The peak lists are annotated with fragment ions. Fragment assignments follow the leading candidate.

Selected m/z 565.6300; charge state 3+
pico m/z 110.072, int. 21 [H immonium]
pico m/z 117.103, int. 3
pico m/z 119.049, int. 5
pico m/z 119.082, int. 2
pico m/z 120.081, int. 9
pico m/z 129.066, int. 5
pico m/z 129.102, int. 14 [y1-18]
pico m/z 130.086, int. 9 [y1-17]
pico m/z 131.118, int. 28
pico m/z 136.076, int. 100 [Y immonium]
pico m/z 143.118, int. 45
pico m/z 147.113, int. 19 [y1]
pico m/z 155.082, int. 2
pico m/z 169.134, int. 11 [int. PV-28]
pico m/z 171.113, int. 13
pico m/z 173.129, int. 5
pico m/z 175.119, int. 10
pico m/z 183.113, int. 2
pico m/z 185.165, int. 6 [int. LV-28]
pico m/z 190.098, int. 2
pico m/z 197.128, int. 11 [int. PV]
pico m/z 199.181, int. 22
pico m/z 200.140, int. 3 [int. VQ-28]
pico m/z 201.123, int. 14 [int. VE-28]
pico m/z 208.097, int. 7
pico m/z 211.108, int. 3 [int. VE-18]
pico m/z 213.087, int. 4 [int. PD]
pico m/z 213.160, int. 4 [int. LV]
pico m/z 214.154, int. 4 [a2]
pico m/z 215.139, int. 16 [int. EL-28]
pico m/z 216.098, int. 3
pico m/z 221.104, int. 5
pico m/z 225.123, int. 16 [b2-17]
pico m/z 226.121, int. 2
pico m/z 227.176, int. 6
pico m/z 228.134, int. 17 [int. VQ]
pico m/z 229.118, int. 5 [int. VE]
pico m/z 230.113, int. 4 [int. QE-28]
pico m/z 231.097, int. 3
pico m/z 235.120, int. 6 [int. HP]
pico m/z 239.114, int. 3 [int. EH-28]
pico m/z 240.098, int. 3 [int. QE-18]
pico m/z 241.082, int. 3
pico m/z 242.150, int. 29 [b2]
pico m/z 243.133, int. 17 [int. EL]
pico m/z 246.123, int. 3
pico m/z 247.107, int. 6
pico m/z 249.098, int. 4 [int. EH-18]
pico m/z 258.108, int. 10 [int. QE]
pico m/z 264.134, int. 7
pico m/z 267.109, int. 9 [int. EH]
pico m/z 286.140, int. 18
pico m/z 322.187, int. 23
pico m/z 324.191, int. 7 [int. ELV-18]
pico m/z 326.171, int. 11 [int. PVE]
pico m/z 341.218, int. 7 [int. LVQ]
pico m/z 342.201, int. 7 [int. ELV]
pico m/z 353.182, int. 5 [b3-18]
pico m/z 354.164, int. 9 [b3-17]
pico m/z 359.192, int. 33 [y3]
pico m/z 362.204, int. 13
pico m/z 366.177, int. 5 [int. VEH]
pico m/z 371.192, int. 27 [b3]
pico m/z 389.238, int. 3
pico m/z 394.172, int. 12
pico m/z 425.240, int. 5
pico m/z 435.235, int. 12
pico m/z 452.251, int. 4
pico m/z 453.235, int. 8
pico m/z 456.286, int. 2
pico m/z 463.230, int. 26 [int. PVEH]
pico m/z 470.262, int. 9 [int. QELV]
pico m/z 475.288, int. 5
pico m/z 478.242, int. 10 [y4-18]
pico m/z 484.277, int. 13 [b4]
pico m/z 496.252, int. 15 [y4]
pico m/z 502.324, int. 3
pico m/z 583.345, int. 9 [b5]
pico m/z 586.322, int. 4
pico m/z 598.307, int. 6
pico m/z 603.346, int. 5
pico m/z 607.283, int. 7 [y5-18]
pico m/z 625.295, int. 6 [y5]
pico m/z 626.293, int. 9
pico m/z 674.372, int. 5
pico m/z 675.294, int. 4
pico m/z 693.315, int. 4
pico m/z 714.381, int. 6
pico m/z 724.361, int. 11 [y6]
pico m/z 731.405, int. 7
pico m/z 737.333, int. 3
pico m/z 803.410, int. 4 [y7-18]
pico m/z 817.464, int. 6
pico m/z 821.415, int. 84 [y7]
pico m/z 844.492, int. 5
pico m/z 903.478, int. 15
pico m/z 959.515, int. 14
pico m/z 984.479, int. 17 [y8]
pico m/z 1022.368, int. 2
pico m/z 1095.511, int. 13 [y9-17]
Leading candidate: LQELVQYPVEHPDK
Estimated probability: 99%
Mods: none
Calculated monoisotopic mass: 1693.8675 Da
Error: +0.4 ppm
Matched intensity: 64%
Bonds covered: 11 of 13
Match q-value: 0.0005

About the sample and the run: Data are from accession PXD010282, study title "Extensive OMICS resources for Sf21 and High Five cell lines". Species listed for the study: Spodoptera frugiperda and Trichoplusia ni. The sample: strain: Sf21; material: cells; extract: tryptic peptides, high pH reversed-phase prefractionated; method: MaxQuant Andromeda peak list, HCD FTMS. Proteolysis: trypsin. Charge deconvolution was applied to those fragments whose charge was readable.